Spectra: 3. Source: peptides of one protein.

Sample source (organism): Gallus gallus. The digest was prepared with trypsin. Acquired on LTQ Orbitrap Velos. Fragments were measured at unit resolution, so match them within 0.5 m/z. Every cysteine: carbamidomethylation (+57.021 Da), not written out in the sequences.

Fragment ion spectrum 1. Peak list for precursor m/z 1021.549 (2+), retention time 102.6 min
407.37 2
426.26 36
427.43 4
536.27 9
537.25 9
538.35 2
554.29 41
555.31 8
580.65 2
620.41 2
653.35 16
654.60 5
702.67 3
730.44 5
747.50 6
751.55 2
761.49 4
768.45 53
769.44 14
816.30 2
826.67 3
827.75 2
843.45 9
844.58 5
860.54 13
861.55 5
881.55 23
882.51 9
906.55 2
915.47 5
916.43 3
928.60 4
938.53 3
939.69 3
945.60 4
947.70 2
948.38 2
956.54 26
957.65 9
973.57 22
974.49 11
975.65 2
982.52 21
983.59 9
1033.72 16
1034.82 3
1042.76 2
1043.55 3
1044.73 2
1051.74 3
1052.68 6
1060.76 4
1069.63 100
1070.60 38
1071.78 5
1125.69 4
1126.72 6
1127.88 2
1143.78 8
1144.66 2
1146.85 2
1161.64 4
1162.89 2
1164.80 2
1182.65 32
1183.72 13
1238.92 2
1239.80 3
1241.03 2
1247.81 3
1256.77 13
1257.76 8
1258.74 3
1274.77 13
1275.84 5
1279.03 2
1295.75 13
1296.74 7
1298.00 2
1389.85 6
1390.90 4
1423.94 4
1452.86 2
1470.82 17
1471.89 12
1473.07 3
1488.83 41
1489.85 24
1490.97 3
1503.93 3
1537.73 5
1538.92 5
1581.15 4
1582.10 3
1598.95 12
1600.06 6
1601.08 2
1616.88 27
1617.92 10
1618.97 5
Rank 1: LVYENQLISTIDVQPGPR (prob. 0.99)
Fragment assignments: y4 at 426.26, y4 13C at 427.43, y5-H2O at 536.27, y5 at 554.29, y5 13C at 555.31, y6 at 653.35, b6-NH3 at 730.44, b6 at 747.50, y7 at 768.45, y7 13C at 769.44, b7-NH3 at 843.45, b7-NH3 13C at 844.58, b7 at 860.54, b7 13C at 861.55, y8 at 881.55, y8 13C at 882.51, y16(2+) at 915.47, a8 at 945.60, b8-NH3 at 956.54, b8-NH3 13C at 957.65, b8 at 973.57, b8 13C at 974.49, y9 at 982.52, y9 13C at 983.59, b9-NH3 at 1043.55, b9-NH3 13C at 1044.73, y10 at 1069.63, y10 13C at 1070.60, b10 at 1161.64, y11 at 1182.65, y11 13C at 1183.72, b11-H2O at 1256.77, b11-H2O 13C at 1257.76, b11 at 1274.77, b11 13C at 1275.84, y12 at 1295.75, y12 13C at 1296.74, b12 at 1389.85, b12 13C at 1390.90, y13 at 1423.94, b13-H2O at 1470.82, b13-H2O 13C at 1471.89, b13 at 1488.83, b13 13C at 1489.85, b14-H2O at 1598.95, b14-H2O 13C at 1600.06, b14 at 1616.88, b14 13C at 1617.92

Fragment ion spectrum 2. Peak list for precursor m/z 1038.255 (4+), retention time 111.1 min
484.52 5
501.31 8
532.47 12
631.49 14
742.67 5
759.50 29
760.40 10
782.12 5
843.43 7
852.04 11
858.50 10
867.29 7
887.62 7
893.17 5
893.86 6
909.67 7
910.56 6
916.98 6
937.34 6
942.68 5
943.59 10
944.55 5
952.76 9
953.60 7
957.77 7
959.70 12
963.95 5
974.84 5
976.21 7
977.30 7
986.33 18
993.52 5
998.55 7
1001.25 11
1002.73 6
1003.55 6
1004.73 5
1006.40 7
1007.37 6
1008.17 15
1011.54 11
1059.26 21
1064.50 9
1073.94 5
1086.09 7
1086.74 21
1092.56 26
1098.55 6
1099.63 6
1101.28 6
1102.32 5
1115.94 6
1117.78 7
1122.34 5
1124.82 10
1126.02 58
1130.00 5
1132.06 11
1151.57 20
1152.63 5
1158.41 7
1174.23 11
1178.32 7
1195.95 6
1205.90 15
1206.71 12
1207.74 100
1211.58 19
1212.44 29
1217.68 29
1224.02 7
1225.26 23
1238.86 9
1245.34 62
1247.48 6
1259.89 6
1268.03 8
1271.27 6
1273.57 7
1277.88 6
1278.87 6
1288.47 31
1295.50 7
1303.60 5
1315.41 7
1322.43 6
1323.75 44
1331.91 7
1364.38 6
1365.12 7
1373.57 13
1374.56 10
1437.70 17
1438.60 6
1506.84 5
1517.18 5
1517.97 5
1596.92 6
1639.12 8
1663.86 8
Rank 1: LASTQPGCQPTQTTDAFVLFHFPVTQCGTTVQVIEDR (prob. 0.99)
Fragment assignments: b5 at 501.31, y4 at 532.47, y5 at 631.49, y6 at 759.50, y6 13C at 760.40, y15(2+) at 852.04, y7 at 858.50, b9 at 943.59, b9 13C at 944.55, b18(2+) at 952.76, y8 at 959.70, y10 at 1117.78, y32(3+) at 1217.68, y21(2+) at 1247.48, y11 at 1277.88, y11 13C at 1278.87, b25(2+) at 1373.57, y13 at 1506.84

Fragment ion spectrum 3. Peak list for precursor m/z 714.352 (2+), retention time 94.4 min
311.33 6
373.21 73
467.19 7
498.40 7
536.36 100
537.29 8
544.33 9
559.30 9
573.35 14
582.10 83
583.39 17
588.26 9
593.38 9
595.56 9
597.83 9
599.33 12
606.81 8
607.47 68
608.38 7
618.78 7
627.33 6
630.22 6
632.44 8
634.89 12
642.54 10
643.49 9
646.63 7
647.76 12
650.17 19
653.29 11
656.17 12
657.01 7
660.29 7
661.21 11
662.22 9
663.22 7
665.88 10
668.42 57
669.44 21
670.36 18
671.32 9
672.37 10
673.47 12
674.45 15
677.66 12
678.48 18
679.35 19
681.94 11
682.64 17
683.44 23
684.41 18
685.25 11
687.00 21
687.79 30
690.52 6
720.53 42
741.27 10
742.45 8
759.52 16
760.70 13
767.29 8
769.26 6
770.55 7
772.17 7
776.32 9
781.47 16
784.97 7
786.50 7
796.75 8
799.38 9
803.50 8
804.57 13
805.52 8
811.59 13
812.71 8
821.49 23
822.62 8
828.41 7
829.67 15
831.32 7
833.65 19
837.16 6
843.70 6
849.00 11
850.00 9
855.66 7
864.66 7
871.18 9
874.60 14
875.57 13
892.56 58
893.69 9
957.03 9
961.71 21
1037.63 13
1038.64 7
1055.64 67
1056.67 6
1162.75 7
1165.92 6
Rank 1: DFGM(ox)QLLAYPTR (prob. 0.99)
Fragment assignments: y3 at 373.21, b4 at 467.19, y4 at 536.36, y4 13C at 537.29, y10(2+) at 583.39, y5 at 607.47, y5 13C at 608.38, b6-H2O at 690.52, y6 at 720.53, b7-H2O at 803.50, b7 at 821.49, b7 13C at 822.62, y7 at 833.65, b8-H2O at 874.60, b8 at 892.56, b8 13C at 893.69, y8 at 961.71, b9-H2O at 1037.63, b9 at 1055.64, b9 13C at 1056.67

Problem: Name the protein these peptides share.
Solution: Zona pellucida glycoprotein 1 (ZP1, A0A8V0Z7G6).

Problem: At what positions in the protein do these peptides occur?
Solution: DFGMQLLAYPTR (77-88), LASTQPGCQPTQTTDAFVLFHFPVTQCGTTVQVIEDR (718-754), LVYENQLISTIDVQPGPR (755-772).

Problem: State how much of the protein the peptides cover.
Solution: They account for 67 of the protein's 1100 residues (6%).